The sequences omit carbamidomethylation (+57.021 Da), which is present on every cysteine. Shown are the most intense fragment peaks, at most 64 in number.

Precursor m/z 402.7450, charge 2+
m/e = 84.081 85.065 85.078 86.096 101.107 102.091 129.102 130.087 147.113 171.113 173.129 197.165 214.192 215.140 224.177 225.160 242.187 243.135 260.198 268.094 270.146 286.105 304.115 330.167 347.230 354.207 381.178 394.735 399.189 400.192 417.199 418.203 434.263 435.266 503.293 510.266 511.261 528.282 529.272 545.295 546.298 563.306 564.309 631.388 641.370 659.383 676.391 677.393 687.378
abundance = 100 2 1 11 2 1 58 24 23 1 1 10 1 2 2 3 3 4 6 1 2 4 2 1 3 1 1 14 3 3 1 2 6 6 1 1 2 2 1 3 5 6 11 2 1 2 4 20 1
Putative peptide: KLESSLK
Estimated probability: 99%
Other candidates: none found
PTMs: none
Molecular formula: C35H65N9O12
Monoisotopic mass: 803.4753 Da
Mass error: +0.2 ppm
Intensity explained: 72%
Cleavages seen: 6 of 6
Precursor neutral mass: 803.475 Da
Peak assignments:
m/z 84.081: imm(K-NH3)
m/z 129.102: y1-H2O
m/z 130.087: y1-NH3
m/z 147.113: y1
m/z 86.096: imm(L/I)
m/z 563.306: y5
m/z 260.198: y2
m/z 434.263: y4
m/z 676.391: y6
m/z 286.105: ESS-H2O internal
m/z 347.230: y3
m/z 242.187: b2
m/z 545.295: b5
m/z 225.160: b2-NH3
m/z 101.107: a1
m/z 304.115: ESS internal
m/z 224.177: b2-H2O
m/z 417.199: LESS internal
m/z 214.192: a2
m/z 354.207: b3-NH3
m/z 330.167: LES internal

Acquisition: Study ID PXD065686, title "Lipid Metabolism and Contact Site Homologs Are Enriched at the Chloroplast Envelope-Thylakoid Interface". Sample source (organism): Lathyrus oleraceus. The sample: material: chloroplast membrane fraction; extract: sucrose gradient membrane fraction, in-gel tryptic digest. The protein sample was treated with trypsin for digestion. MS used: Orbitrap Eclipse.